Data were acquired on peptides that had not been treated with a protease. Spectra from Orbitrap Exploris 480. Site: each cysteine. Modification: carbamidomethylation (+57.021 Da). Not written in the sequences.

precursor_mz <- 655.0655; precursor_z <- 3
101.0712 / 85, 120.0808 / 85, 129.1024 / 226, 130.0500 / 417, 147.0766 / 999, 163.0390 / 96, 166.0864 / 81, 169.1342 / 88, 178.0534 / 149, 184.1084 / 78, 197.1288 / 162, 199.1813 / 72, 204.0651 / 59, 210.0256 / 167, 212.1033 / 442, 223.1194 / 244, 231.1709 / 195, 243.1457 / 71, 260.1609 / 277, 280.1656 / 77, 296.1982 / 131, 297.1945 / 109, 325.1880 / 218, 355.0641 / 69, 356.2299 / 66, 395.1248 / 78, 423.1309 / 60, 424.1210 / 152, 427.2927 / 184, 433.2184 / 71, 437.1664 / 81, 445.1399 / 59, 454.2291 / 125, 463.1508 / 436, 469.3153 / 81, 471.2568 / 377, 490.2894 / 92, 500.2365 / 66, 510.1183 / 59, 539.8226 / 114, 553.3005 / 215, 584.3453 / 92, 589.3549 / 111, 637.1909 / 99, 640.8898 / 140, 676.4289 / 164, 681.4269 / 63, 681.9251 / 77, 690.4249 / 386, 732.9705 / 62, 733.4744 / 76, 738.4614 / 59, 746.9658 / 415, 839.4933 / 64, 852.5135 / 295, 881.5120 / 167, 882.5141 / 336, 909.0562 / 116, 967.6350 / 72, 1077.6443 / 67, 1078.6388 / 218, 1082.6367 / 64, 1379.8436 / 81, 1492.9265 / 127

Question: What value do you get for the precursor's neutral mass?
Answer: (m/z − 1.00728) × 3 = 1962.175 Da.

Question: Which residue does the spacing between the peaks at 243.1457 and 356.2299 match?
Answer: It works out to 113.0842, which fits leucine or isoleucine (L/I) (residue mass 113.0841).

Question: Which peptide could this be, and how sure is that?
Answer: NKLLGKVTIAQGGVLPNIQ (99%)

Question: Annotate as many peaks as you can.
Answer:
m/z 147.0766: y1
m/z 260.1609: y2
m/z 471.2568: y4
m/z 584.3453: y5
m/z 243.1457: b2
m/z 356.2299: b3
m/z 469.3153: b4
m/z 967.6350: b9
m/z 640.8898: b13^2
m/z 1379.8436: b14
m/z 690.4249: b14^2
m/z 1492.9265: b15
m/z 746.9658: b15^2
m/z 852.5135: b17^2
m/z 909.0562: b18^2
m/z 130.0500: y1-17
m/z 454.2291: y4-17
m/z 184.1084: internal-PN-28
m/z 212.1033: internal-PN
m/z 325.1880: internal-LPN
m/z 101.0712: immonium Q